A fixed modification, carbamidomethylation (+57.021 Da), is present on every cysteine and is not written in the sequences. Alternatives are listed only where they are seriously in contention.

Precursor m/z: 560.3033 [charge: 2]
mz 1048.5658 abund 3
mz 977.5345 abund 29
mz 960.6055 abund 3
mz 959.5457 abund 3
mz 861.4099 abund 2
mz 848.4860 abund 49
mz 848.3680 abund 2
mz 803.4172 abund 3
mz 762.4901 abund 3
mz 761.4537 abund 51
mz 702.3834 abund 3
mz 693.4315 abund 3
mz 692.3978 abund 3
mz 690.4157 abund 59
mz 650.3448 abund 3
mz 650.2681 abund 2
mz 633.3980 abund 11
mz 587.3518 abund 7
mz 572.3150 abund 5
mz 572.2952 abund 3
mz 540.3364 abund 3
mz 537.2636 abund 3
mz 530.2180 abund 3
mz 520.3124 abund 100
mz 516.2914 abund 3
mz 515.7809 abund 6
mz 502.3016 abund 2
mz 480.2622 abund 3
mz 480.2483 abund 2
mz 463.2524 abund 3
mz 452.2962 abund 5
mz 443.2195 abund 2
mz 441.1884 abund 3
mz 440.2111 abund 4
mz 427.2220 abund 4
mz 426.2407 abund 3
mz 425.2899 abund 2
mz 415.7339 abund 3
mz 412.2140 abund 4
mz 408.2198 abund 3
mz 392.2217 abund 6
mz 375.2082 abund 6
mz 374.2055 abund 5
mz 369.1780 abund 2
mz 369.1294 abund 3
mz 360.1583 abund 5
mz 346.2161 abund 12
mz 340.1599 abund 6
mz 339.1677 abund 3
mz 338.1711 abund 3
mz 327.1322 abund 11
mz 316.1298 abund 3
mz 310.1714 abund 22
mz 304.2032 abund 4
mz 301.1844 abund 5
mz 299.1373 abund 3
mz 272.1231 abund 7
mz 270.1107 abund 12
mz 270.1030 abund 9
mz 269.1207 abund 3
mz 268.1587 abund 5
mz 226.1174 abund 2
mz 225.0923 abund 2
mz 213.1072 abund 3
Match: AAESAGLPLYK
Probability correct: 99%
Could also be: none in contention
Mods: none; Theoretical neutral mass: 1118.5972 Da; Mass error: -4.6 ppm; Matched intensity: 63%; Bonds covered: 8 of 10; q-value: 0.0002; From protein: Enolase (eno, B8GW68); Residues: 122-132; Taxon: Caulobacter vibrioides
Ion assignments:
520.3124	y4
690.4157	y6
761.4537	y7
848.4860	y8
977.5345	y9
310.1714	y2
633.3980	y5
272.1231	b3
515.7809	y10-H2O++
374.2055	internal PLY
480.2622	y9-H2O++
1048.5658	y10
502.3016	y4-H2O

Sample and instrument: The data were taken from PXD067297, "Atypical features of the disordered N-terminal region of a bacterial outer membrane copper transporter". The sample was prepared from Caulobacter vibrioides NA1000. Sample details: strain: NA1000; medium: PYE. For digestion, trypsin was used. Instrument: timsTOF Pro.